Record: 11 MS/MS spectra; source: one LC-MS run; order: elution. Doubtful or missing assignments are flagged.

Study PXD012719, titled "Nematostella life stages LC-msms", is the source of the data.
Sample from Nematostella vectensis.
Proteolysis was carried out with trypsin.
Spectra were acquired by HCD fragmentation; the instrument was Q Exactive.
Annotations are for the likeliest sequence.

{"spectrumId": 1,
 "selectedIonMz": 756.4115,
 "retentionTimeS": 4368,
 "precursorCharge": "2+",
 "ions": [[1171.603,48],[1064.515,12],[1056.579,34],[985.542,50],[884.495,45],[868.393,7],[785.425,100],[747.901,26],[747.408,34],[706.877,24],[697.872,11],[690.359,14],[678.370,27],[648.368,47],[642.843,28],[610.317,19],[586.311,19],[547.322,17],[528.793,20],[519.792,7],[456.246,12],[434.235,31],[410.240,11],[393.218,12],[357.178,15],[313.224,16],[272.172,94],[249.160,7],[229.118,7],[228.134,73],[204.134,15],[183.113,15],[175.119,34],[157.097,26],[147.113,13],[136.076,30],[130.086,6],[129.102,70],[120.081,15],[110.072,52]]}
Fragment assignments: none
Hits: not identified

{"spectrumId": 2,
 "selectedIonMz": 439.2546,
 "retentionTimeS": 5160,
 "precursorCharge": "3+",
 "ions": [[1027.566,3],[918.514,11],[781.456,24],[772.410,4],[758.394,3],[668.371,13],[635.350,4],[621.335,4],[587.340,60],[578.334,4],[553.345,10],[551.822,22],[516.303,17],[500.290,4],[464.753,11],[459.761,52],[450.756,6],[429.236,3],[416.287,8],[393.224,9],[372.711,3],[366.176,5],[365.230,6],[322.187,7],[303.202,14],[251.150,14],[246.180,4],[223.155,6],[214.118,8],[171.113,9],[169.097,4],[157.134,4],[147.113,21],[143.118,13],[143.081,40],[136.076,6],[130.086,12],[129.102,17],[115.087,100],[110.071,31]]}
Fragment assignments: 147.11: y1 +K; 246.18: y2 +V; 303.20: y3 +G; 416.29: y4 +L; 553.35: y5 +H; 668.37: y6 +D; 781.46: y7 +L; 918.51: y8 +H; 459.76: y8²⁺; 516.30: y9²⁺ +L; 551.82: y10²⁺ +A; 587.34: y11²⁺ +A; 143.08: b1 +[Carbamyl]-V; 214.12: b2 +A; 129.10: y1-H2O; 130.09: y1-NH3; 450.76: y8-H2O²⁺; 578.33: y11-H2O²⁺; 115.09: a1; 143.12: int. LG-CO; 171.11: int. LG; 223.16: int. LH-CO; 251.15: int. LH; 322.19: int. ALH; 366.18: int. HLD; 393.22: int. AALH; 110.07: imm(H)
Hits:
* [Carbamyl]-VAALHLDHLGVK: good
Mods: carbamylation on the N-terminus
Molecular formula: C59H98N18O16
Precursor mass error: +0.9 ppm

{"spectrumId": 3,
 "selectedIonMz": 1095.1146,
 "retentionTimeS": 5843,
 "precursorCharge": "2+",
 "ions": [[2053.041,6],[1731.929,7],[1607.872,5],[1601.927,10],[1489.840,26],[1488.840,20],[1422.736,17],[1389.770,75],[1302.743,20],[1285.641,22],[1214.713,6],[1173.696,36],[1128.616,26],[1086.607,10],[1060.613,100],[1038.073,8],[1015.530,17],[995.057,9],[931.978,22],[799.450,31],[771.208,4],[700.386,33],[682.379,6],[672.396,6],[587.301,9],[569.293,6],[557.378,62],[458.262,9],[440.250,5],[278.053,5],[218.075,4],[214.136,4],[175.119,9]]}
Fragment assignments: 175.12: y1 +R; 557.38: y5; 672.40: y6 +D; 1060.61: y9 +PKY; 1173.70: y10 +I; 1302.74: y11 +E; 1389.77: y12 +S; 1488.84: y13 +V; 1601.93: y14 +L; 1038.07: y18²⁺; 458.26: b4; 587.30: b5 +E; 700.39: b6 +L; 799.45: b7 +V; 1015.53: b9 +SE; 1128.62: b10 +I; 440.25: b4-H2O; 569.29: b5-H2O; 682.38: b6-H2O; 1489.84: y13+i
Hits:
* LSKEELVSEIPKYDGLIVR with an M+1 precursor: firm
Mods: none
Molecular formula: C99H166N24O31

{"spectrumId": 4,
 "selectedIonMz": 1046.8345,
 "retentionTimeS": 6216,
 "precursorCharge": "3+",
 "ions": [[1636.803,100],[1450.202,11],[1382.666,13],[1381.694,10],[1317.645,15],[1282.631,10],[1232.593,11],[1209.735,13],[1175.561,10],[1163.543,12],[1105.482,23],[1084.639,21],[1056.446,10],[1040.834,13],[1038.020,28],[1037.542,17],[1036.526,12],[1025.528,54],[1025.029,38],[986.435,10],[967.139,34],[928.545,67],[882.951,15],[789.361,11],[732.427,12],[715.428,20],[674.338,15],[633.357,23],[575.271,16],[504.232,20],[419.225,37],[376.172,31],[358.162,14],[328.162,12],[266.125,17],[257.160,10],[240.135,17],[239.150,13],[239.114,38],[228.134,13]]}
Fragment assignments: 419.23: y4; 633.36: y6 +TI; 732.43: y7 +V; 928.55: y9 +PV; 1084.64: y11 +GV; 1232.59: y22²⁺; 1317.65: y24²⁺ +AV; 1450.20: y26²⁺ +HQ; 967.14: y26³⁺; 239.11: b2 +TH; 376.17: b3 +H; 504.23: b4 +Q; 575.27: b5 +A; 674.34: b6 +V; 789.36: b7 +D; 1105.48: b19²⁺; 358.16: b3-H2O; 1040.83: precursor-NH3³⁺; 228.13: int. NI; 266.13: int. HQ
Hits:
* THHQAVDFNIFEGMEC[Carbamidomethyl]HGVPVVTISQGK with an M+1 precursor: good
Mods: carbamidomethylation on C16
Molecular formula: C137H209N39O42S2

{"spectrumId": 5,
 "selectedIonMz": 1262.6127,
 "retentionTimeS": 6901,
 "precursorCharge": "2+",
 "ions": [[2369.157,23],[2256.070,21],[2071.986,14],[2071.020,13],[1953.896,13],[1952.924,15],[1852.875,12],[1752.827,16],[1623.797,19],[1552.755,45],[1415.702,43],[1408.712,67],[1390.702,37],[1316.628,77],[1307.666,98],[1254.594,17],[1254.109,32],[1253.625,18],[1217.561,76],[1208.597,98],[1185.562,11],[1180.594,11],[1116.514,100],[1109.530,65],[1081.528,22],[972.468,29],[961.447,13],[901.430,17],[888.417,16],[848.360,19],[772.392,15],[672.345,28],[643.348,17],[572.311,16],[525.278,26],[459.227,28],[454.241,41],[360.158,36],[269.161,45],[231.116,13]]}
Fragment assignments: 269.16: y2 +IH; 454.24: y4 +GQ; 525.28: y5 +A; 672.35: y6 +F; 888.42: y8 +SE; 1116.51: y10 +PM; 1217.56: y11 +T; 1316.63: y12 +V; 1415.70: y13 +V; 1552.76: y14 +H; 1623.80: y15 +A; 1752.83: y16 +E; 1952.92: y18 +AE; 231.12: b2 +MV; 360.16: b3 +E; 459.23: b4 +V; 572.31: b5 +L; 643.35: b6 +A; 772.39: b7 +E; 901.43: b8 +E; 972.47: b9 +A; 1109.53: b10 +H; 1208.60: b11 +V; 1307.67: b12 +V; 1408.71: b13 +T; 1852.88: b17; 2256.07: b21; 2369.16: b22 +I; 1390.70: b13-H2O; 1081.53: a10; 1254.11: precursor-NH3²⁺
Hits:
* MVEVLAEEAHVVTPMSEFAGQIH: firm
Mods: none
Molecular formula: C111H174N28O35S2
Precursor mass error: -1.2 ppm

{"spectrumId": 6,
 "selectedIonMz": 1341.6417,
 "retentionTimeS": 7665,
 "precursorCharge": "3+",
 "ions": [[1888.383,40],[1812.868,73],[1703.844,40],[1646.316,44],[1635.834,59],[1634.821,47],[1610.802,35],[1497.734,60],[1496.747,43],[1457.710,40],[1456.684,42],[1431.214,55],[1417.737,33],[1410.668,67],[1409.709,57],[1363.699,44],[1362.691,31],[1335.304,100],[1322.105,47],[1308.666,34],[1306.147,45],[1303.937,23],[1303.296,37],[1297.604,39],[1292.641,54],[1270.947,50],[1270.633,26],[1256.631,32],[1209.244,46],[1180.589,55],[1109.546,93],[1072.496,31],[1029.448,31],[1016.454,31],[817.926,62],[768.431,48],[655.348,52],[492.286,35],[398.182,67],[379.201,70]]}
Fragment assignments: 379.20: y3 +MTK; 492.29: y4 +L; 655.35: y5 +Y; 768.43: y6 +I; 1109.55: y9 +PED; 1180.59: y10 +A; 1308.67: y11 +Q; 1409.71: y12 +T; 817.93: y14²⁺ +PK; 1306.15: y23²⁺; 1362.69: y24²⁺ +I; 1431.21: y25²⁺ +H; 1496.75: y26²⁺ +M; 1610.80: y28²⁺ +N[Deamidated]L; 1646.32: y29²⁺ +A; 1703.84: y30²⁺ +D; 1812.87: y32²⁺ +SM; 1270.95: y33³⁺ +W; 1303.30: y34³⁺ +P; 398.18: b3 +NPW; 1016.45: b18²⁺; 1335.30: precursor-H2O³⁺
Hits:
* NPWSMDAN[Deamidated]LMHISYEAGILENPKTQAPEDIYLMTK with an M+1 precursor: fair
* NPWSMDANLMHISYEAGILENPKTQAPEDIYLMTK with an M+2 precursor: speculative
A deamidated peptide is hard to tell from a heavier isotope of the unmodified one.

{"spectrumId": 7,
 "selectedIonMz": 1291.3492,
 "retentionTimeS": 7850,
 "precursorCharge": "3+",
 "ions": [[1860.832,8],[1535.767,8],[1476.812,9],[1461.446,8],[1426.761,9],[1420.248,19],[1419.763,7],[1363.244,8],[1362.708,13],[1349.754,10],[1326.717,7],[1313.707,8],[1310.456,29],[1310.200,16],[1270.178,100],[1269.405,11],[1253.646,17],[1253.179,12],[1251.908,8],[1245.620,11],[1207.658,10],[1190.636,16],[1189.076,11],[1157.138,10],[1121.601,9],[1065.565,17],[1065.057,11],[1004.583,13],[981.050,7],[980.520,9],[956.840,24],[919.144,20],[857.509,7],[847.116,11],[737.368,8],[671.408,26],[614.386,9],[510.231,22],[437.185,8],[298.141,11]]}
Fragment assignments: 1313.71: y12; 1362.71: y26²⁺; 980.52: b18²⁺; 1270.18: b24-NH3²⁺
Hits:
* DKNSFIVNNLPLSTLMATLPPTSTAHDVERLSTGTK with an M+3 precursor: tentative
* LSM[Oxidation]PVNVSLQGLFTDLEVSKVEELNLAANQLLKDK: speculative
More than one sequence is compatible with the scan.

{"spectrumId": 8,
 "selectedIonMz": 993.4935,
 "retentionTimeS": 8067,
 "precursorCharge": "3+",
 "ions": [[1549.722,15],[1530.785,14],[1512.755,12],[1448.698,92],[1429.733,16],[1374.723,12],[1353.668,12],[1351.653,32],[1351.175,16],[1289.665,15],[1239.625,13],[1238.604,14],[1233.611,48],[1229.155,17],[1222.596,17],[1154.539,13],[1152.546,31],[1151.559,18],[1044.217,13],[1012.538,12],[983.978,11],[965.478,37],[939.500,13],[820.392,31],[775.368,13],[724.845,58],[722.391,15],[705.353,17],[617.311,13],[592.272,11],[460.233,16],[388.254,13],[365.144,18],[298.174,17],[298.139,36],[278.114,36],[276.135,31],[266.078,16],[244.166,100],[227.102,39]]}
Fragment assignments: 244.17: y2 +PK; 722.39: y6; 965.48: y8 +NE; 1151.56: y9 +W; 1222.60: y10 +A; 1351.65: y11 +E; 1448.70: y12 +P; 724.85: y12²⁺; 1549.72: y13 +T; 775.37: y13²⁺; 1351.18: y24²⁺; 278.11: b2 +[Carbamidomethyl]-YG; 365.14: b3 +S; 592.27: b5 +LN; 705.35: b6 +L; 820.39: b7 +D; 1233.61: b11; 617.31: b11²⁺; 1429.73: b13 +PV; 1530.79: b14 +T; 1512.76: b14-H2O; 227.10: int. PE; 298.14: int. PEA; 298.17: int. PVT
Hits:
* [Carbamidomethyl]-YGSLNLDGLKDPVTPEAWNEMFSIPK: tentative

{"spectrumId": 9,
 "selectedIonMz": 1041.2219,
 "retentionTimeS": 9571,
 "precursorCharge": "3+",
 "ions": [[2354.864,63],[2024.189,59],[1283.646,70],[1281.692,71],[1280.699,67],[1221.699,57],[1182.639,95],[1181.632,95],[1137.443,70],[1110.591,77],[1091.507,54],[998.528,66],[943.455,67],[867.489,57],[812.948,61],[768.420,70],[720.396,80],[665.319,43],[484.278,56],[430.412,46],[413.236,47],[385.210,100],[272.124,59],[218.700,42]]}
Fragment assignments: 720.40: y6; 1110.59: y9 +LNY; 1181.63: y10 +A; 1280.70: y11 +V; 272.12: b3 +AAE; 385.21: b4 +L; 484.28: b5 +V; 768.42: b8 +GLN; 867.49: b9 +V; 1221.70: b12 +LQI; 1281.69: y23-NH3²⁺; 413.24: int. AELV; 1182.64: y10+i
Hits:
* AAELVGLNVLQIMNSNTAVALNYGLFQQK with an M+2 precursor: tentative
* AAELVGLNVLQIMNSN[Deamidated]TAVALNYGLFQQK with an M+1 precursor: speculative
* AAELVGLNVLQIMN[Deamidated]SNTAVALNYGLFQQK with an M+1 precursor: speculative
A deamidated peptide is hard to tell from a heavier isotope of the unmodified one.

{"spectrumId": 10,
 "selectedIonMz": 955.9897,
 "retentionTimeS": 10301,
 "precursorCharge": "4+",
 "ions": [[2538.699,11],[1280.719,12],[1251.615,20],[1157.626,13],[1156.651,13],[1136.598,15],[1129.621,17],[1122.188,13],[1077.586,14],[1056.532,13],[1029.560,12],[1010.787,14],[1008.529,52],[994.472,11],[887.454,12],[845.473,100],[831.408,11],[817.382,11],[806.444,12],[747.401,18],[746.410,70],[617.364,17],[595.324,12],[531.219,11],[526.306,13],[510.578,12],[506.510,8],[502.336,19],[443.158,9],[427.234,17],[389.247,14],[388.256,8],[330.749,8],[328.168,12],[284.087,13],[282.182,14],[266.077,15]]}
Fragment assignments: 389.25: y3 +TIR; 502.34: y4 +L; 617.36: y5 +D; 746.41: y6 +E; 845.47: y7 +V; 1008.53: y8 +Y; 1136.60: y9 +Q; 1251.62: y10 +D; 817.38: y14-NH3²⁺; 282.18: b3-H2O; 328.17: int. PVM; 526.31: int. PVMVV
Hits:
* ISVPVMVVWGTADLALEKEMNDGLDQYVEDLTIR with an M+1 precursor: tentative

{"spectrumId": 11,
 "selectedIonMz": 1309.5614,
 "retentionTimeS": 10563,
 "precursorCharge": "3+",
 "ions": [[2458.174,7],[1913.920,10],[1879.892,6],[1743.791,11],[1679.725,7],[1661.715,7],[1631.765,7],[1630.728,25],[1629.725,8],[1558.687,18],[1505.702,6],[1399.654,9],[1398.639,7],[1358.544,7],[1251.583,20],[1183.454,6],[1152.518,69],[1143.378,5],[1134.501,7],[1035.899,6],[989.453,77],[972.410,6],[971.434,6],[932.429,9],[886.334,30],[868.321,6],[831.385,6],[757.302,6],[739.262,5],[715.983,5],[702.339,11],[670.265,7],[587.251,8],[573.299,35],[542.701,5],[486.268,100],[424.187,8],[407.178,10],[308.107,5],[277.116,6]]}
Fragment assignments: 486.27: y4; 573.30: y5 +S; 702.34: y6 +E; 831.39: y7 +E; 932.43: y8 +T; 989.45: y9 +G; 1152.52: y10 +Y; 1251.58: y11 +V; 1558.69: y13 +C[Carbamidomethyl]F; 1629.73: y14 +A; 277.12: b2 +EF; 424.19: b3 +F; 886.33: b7; 971.43: y9-H2O; 1134.50: y10-H2O; 868.32: b7-H2O; 308.11: int. C[Carbamidomethyl]F; 407.18: int. C[Carbamidomethyl]FV; 587.25: int. PC[Carbamidomethyl]TLD; 1630.73: y14+i
Hits:
* EFFMDSEPC[Carbamidomethyl]TLDC[Carbamidomethyl]TMFGLLAC[Carbamidomethyl]FVYGTEESPQNK with an M+3 precursor: good
Mods: carbamidomethylation on C9, carbamidomethylation on C13 and carbamidomethylation on C21
Molecular formula: C171H251N39O57S5